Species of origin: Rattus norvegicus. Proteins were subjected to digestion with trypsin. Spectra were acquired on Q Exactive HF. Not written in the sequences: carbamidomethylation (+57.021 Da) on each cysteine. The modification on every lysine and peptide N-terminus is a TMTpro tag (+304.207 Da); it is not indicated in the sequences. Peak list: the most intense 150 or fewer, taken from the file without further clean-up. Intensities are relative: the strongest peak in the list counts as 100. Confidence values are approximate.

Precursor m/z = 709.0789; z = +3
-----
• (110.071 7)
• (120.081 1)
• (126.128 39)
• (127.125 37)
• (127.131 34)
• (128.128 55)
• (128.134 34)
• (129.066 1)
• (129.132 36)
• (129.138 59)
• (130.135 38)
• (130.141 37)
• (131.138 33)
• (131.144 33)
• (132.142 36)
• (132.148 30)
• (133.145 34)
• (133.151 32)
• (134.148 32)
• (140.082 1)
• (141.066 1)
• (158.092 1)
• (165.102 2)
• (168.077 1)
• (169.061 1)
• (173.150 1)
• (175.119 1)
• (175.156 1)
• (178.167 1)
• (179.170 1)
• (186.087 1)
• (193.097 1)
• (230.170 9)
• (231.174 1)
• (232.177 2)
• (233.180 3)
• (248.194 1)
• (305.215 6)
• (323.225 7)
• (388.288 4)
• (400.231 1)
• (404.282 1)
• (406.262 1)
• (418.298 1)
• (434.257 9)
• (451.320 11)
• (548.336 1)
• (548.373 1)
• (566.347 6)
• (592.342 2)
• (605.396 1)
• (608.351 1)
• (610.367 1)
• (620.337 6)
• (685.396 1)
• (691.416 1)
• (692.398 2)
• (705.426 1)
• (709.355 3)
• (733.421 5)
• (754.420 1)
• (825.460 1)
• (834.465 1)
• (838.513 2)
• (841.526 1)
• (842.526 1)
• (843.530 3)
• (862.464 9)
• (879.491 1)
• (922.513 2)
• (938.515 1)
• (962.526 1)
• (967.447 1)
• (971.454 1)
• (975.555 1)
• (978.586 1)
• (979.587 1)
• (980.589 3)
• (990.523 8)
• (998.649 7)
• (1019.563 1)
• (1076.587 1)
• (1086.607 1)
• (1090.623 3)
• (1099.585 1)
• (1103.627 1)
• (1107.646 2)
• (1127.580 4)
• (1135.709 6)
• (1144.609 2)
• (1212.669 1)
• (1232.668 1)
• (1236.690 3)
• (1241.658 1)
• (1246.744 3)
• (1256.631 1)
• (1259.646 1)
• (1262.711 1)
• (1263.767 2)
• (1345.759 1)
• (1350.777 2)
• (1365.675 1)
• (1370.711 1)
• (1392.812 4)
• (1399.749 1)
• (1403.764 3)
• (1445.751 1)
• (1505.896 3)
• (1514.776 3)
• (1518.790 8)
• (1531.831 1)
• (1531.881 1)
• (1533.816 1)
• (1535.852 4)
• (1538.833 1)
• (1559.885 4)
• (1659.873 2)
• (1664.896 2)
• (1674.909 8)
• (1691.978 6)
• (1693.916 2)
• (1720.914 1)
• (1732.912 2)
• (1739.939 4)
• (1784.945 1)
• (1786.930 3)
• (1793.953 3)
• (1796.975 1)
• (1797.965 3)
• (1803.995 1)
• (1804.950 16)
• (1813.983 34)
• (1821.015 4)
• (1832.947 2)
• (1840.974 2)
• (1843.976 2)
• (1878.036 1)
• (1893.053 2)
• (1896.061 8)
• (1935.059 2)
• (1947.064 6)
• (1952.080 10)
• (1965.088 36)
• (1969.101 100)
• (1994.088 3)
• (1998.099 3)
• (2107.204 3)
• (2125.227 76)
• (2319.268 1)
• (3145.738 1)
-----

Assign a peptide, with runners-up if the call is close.
- EWLEQHKDK 99%

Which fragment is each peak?
imm. H 110.071
reporter ion 126.128
reporter ion 127.125
reporter ion 127.131
reporter ion 128.128
reporter ion 128.134
reporter ion 129.132
reporter ion 129.138
reporter ion 130.135
reporter ion 130.141
reporter ion 131.138
reporter ion 131.144
reporter ion 132.142
reporter ion 132.148
reporter ion 133.145
reporter ion 133.151
reporter ion 134.148
cleaved tag 305.215
a1 406.262
b1 434.257
y1 451.320
y2-H2O 548.336
y2 566.347
a2 592.342
b2 620.337
int. HKD 685.396
a3 705.426
b3 733.421
a4 834.465
b4 862.464
a5 962.526
b5 990.523
y3 998.649
a6 1099.585
b6 1127.580
y4 1135.709
y5-NH3 1246.744
y5 1263.767
y6 1392.812
y7 1505.896
a7 1531.881
b7 1559.885
b8 1674.909
y8 1691.978
precursor 2125.227

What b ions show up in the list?
b1, b2, b3, b4, b5, b6, b7 and b8.

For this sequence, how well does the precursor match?
theoretical_mz=709.0789; error=0.0 ppm.

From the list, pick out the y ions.
y1, y2, y3, y4, y5, y6, y7 and y8.

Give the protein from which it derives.
ADP-ribose glycohydrolase MACROD1 (Macrod1, Q8K4G6), residues 222 to 230 (shared; other genes: 1).